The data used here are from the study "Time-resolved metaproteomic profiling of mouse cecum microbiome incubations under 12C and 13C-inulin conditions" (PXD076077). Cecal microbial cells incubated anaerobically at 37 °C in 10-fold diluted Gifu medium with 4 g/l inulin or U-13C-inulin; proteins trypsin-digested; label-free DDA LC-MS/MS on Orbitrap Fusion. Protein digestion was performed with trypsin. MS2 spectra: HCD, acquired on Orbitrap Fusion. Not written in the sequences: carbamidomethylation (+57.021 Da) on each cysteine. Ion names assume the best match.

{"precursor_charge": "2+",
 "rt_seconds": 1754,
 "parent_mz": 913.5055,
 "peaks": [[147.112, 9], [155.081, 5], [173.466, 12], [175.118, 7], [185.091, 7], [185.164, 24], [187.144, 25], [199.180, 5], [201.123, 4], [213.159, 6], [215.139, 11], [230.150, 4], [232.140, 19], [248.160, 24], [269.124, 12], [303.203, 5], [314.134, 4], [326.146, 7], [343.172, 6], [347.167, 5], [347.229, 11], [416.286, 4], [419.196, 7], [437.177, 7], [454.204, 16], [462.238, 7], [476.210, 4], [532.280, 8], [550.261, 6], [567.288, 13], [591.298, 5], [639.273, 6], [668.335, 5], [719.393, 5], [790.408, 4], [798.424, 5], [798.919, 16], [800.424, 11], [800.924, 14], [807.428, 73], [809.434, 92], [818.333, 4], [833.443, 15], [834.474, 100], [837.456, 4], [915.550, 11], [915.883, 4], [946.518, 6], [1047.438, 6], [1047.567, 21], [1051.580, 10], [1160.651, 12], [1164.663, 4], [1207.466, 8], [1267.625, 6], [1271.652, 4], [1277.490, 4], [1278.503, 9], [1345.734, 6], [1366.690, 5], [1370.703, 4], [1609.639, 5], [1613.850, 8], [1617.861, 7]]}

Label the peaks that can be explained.
147.112 is y1; 248.160 is y2; 347.229 is y3; 591.298 is y5; 719.393 is y6; 833.443 is y7; 946.518 is y8; 1047.567 is y9; 1160.651 is y10; 1345.734 is y12; 1613.850 is y15; 807.428 is y15 2+; 213.159 is b2; 230.150 is y2-H2O; 798.424 is y15-H2O 2+; 798.919 is y15-NH3 2+; 185.164 is a2; 269.124 is internal PGN; 326.146 is internal PGNG; 454.204 is internal PGNGQ; 567.288 is internal PGNGQI

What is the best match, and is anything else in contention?
LVPGNGQITINKEDVTK
Match confidence: very high

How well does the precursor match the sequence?
The calculated m/z equals 913.5045; accordingly, the error equals +1.1 ppm.

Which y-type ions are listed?
y1, y2, y3, y5, y6, y7, y8, y9, y10, y12 and y15.